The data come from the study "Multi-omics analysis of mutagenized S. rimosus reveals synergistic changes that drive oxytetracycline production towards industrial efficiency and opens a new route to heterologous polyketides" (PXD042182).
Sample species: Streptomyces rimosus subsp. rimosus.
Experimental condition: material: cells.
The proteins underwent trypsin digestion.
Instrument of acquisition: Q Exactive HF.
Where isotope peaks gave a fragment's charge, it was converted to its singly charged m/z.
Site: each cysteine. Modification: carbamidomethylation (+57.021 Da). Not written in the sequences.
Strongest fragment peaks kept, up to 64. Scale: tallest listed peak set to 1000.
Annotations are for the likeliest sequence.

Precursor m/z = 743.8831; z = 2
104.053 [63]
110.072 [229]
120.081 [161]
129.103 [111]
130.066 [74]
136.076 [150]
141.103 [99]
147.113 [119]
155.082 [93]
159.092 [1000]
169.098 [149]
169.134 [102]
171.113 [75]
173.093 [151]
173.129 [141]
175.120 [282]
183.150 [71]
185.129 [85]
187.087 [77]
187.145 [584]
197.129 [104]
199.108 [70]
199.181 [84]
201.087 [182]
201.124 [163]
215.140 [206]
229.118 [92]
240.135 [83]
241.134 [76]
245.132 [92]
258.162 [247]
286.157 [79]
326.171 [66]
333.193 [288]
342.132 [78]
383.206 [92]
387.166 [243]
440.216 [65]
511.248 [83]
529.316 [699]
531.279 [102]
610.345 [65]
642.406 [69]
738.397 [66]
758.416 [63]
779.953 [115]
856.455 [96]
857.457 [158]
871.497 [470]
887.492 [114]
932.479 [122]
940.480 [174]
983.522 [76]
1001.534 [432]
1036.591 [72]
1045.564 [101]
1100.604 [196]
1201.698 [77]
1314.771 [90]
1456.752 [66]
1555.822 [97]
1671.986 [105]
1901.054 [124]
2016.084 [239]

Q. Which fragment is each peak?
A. 147.113: y1, 333.193: y2, 529.316: y4, 1001.534: y8, 1100.604: y9, 201.087: b2, 387.166: b3, 129.103: y1-H2O, 983.522: y8-H2O, 173.093: a2, 383.206: PVW internal, 159.092: imm. W

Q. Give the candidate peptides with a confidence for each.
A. AEWVEETLPVWK - very strong, 99%

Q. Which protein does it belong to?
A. Hydrolase (SRIMR7_13515, A0ABY3YZ94), residues 151 to 162.

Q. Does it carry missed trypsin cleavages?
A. Zero missed sites.